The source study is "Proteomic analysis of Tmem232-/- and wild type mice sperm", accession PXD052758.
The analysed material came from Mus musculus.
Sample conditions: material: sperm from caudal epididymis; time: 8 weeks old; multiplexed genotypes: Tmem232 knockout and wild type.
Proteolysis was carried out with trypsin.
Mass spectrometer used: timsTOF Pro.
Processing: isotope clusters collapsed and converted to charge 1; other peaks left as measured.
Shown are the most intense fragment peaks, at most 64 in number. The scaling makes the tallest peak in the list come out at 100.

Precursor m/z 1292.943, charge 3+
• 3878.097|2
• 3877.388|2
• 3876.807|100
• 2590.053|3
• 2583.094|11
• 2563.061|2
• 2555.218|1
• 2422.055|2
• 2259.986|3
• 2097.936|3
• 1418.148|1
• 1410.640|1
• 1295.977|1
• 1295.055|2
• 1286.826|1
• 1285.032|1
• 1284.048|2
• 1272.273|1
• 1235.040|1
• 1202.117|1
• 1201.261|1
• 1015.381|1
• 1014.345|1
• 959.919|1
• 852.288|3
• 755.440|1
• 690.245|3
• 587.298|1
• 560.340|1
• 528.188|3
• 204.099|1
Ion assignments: 755.44 [y6], 1418.15 [y23++], 587.30 [b6], 3876.81 [p]
Top candidate: DVTVTAIGIGDM(+15.99)FHETHESENLYSIAC(+57.02)DKPQQVR
Estimated confidence: 60%
Neutral mass: 3875.807 Da